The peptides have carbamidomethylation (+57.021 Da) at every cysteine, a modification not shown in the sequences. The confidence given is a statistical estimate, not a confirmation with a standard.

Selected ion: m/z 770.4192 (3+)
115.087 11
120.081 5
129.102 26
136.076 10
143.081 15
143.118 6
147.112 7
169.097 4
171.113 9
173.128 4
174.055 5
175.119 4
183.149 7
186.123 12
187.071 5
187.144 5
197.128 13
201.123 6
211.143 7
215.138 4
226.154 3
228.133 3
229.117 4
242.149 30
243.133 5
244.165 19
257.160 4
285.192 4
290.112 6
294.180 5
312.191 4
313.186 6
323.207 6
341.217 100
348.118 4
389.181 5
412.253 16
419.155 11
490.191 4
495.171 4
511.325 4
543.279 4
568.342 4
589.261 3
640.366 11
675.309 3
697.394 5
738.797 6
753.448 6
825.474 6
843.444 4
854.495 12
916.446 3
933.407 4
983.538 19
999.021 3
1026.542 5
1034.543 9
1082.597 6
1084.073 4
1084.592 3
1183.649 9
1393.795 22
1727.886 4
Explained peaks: [(147.112, "y1"), (244.165, "y2"), (341.217, "y3"), (171.113, "y3^2"), (412.253, "y4"), (511.325, "y5"), (640.366, "y6"), (753.448, "y7"), (854.495, "y8"), (983.538, "y9"), (1082.597, "y10"), (1183.649, "y11"), (1393.795, "y13"), (697.394, "y13^2"), (825.474, "y16^2"), (999.021, "y18^2"), (1034.543, "y19^2"), (1084.073, "y20^2"), (143.081, "b2"), (242.149, "b3"), (313.186, "b4"), (916.446, "b9"), (129.102, "y1-H2O"), (226.154, "y2-H2O"), (323.207, "y3-H2O"), (115.087, "a2"), (285.192, "a4"), (169.097, "internal AP"), (173.128, "internal TV-CO"), (183.149, "internal PL-CO"), (186.123, "internal GK"), (187.144, "internal LT-CO"), (197.128, "internal LT-H2O"), (201.123, "internal TV"), (211.143, "internal PL"), (215.138, "internal LT"), (229.117, "internal VE"), (243.133, "internal IE"), (257.160, "internal AGK"), (290.112, "internal AW[Dioxidation]"), (294.180, "internal PLT-H2O"), (312.191, "internal PLT"), (348.118, "internal W[Dioxidation]E"), (389.181, "internal VAW[Dioxidation]"), (419.155, "internal AW[Dioxidation]E"), (490.191, "internal AW[Dioxidation]EA")]
Best hit: AAVAW[Dioxidation]EAGKPLTVETIEVAPPK (0.85)
Mods: dioxidation on W5; Molecular formula: C105H169N25O33; Precursor error: +1.9 ppm; Matched intensity: 85%; From protein: S-(hydroxymethyl)glutathione dehydrogenase (LOC116288230, A0A6P8HDZ0); Position in protein: 13-34; Observed mass: 2308.236 Da

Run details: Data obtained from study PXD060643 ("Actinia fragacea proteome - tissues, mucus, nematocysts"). The sample material stems from Actinia fragacea. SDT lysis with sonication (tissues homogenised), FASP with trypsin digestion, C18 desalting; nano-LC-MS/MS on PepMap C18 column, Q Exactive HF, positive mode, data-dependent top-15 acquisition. Conditions of this sample: extract: SDT buffer protein extract, trypsin digest. Cleavage enzyme: trypsin. Instrument of acquisition: Q Exactive HF.